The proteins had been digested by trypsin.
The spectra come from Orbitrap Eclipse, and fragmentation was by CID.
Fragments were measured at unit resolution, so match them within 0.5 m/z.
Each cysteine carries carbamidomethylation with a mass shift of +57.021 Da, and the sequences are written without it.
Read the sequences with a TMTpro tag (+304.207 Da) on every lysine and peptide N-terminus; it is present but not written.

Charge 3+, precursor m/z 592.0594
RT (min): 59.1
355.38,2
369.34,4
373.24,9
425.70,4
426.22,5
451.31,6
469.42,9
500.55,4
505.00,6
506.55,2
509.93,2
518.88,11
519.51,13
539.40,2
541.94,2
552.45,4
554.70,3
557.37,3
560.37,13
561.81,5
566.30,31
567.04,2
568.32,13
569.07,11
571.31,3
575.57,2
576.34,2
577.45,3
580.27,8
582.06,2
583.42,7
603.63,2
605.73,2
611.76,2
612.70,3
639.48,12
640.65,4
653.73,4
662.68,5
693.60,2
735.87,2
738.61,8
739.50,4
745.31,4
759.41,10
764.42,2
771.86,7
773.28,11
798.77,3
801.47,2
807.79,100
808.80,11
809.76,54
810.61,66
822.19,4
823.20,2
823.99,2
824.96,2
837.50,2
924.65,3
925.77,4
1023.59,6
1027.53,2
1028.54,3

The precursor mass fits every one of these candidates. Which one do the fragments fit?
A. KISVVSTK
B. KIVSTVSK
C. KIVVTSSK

Answer: A
Per candidate, the matched b and y ions number 14 for A, 9 for B and 7 for C.

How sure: confident, 99%
Explained peaks:
b(5)²⁺: 568.32
y(3): 639.48
b(4)²⁺: 518.88
b(3)²⁺: 469.42
y(4): 738.61
y(1): 451.31
b(7)²⁺: 662.68
y(3) 13C: 640.65
y(2): 552.45
y(4) 13C: 739.50
y(6): 924.65
y(5): 837.50